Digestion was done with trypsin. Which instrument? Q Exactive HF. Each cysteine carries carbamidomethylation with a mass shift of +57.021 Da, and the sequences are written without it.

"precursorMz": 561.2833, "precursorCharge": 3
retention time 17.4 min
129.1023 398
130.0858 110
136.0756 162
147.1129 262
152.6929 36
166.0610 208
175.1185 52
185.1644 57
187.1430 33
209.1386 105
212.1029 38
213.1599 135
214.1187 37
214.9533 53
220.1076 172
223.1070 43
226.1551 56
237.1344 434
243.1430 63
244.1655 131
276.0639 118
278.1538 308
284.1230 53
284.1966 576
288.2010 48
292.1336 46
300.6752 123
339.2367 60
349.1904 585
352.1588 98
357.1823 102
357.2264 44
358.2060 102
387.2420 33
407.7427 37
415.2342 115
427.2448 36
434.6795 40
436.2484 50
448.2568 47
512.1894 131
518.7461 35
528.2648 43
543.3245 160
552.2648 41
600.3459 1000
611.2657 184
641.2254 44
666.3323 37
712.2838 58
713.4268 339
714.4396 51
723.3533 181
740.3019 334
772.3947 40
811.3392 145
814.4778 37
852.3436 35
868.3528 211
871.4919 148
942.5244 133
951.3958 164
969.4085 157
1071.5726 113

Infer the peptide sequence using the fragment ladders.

A precursor at m/z 561.2833 with charge 3+ means a neutral mass of 1680.828 Da.

y ladder, starting at 19.018 for water plus a proton, read from the C-terminus:
y1 147.1129: +128.0951 = K
y2 244.1655: +97.0526 = P
y3 358.2060: +114.0405 = N
y5 543.3245: +185.1185 = a mass that would fit G + K
y6 600.3459: +57.0214 = G
y7 713.4268: +113.0809 = L/I
y8 814.4778: +101.0510 = T
y9 871.4919: +57.0141 = G
y10 942.5244: +71.0325 = A
y11 1071.5726: +129.0482 = E
Delta mass, final y ion to intact peptide (MH+): 610.26 = unidentified residues

The b-ion series, read from the N-terminus, with a start of 1.007 (one proton):
b2 237.1344: +236.1271 = a mass that would fit H + V
b3 352.1588: +115.0244 = D
b4 512.1894: +160.0306 = C(+57.02)
b5 611.2657: +99.0763 = V
b6 740.3019: +129.0362 = E
b7 811.3392: +71.0373 = A
b8 868.3528: +57.0136 = G
b9 969.4085: +101.0557 = T

What the steps support is [gap 236.1271]DCVEAGTLG[gap 185.1185]NPK; they leave the rest open. L = Leu or Ile.

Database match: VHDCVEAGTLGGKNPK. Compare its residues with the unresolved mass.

- VH: calculated 236.127, observed 236.1271
- GK: calculated 185.116, observed 185.1185
The peptide's calculated mass is 1680.825 Da.

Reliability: confident, 99%
Labelled peaks: y1 147.11 | y2 244.17 | y3 358.21 | y5 543.32 | y6 600.35 | y6^2+ 300.68 | y7 713.43 | y8 814.48 | y8^2+ 407.74 | y9 871.49 | y9^2+ 436.25 | y10 942.52 | y11 1071.57 | y14^2+ 723.35 | b2 237.13 | b3 352.16 | b4 512.19 | b5 611.27 | b6 740.30 | b7 811.34 | b8 868.35 | b8^2+ 434.68 | b9 969.41 | y1-H2O 129.10 | y1-NH3 130.09 | y2-H2O 226.16 | y9-H2O^2+ 427.24 | b9-H2O 951.40 | a2 209.14 | NP internal 212.10 | KN internal 243.14 | DC internal 276.06